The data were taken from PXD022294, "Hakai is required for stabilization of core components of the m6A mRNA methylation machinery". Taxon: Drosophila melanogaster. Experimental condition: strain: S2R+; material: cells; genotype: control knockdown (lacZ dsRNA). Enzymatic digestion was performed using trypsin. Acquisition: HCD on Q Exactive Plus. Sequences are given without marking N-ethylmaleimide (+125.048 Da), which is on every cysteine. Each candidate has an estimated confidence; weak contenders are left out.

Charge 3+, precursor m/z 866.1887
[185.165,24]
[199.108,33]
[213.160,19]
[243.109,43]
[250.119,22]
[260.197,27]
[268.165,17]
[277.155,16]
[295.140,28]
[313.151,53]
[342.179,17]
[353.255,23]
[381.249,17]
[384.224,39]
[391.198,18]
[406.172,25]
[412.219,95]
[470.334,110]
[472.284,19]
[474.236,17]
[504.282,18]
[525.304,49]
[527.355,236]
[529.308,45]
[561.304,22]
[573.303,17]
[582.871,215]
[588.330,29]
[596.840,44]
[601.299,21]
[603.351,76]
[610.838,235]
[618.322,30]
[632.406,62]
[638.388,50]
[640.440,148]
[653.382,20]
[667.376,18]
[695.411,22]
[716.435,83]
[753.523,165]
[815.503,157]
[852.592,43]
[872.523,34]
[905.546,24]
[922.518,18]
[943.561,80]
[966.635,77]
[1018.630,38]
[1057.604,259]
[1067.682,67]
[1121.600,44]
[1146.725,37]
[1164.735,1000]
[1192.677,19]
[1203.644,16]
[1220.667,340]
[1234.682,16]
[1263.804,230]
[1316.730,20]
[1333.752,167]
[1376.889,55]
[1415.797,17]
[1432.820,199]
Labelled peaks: [(260.197, "y2"), (470.334, "y4"), (527.355, "y5"), (640.440, "y6"), (753.523, "y7"), (852.592, "y8"), (966.635, "y9"), (1067.682, "y10"), (1164.735, "y11"), (582.871, "y11++"), (1263.804, "y12"), (632.406, "y12++"), (1376.889, "y13"), (504.282, "b4"), (603.351, "b5"), (716.435, "b6"), (815.503, "b7"), (872.523, "b8"), (943.561, "b9"), (472.284, "b9++"), (1057.604, "b10"), (529.308, "b10++"), (1220.667, "b11"), (610.838, "b11++"), (1333.752, "b12"), (667.376, "b12++"), (1432.820, "b13"), (922.518, "b17++"), (1146.725, "y11-H2O"), (1203.644, "b11-NH3"), (1316.730, "b12-NH3"), (1415.797, "b13-NH3"), (1192.677, "a11"), (185.165, "internal VL-CO"), (199.108, "internal PT"), (213.160, "internal VL"), (243.109, "internal GAN"), (268.165, "internal LGP"), (277.155, "internal YI"), (295.140, "internal PTN-H2O"), (313.151, "internal PTN"), (342.179, "internal VGAN"), (381.249, "internal LLGP"), (391.198, "internal NYI"), (406.172, "internal GANY"), (412.219, "internal VPTN"), (525.304, "internal PTNVL"), (638.388, "internal PTNVLL")]
Sequence: KLFDVLVGANYIVPTNVLLGPLIK 99%
Elemental formula: C125H206N28O31
Calculated mass: 2595.5404 Da
Backbone bonds with an ion: 18 of 23
Source protein: Leucine-rich PPR motif-containing protein, mitochondrial (bsf, Q9VJ86)
Residues: 810-833
Organism: Drosophila melanogaster
Measured neutral mass: 2595.544 Da
Order not shown by the fragments: K1-D4, P21-L22, I23-K24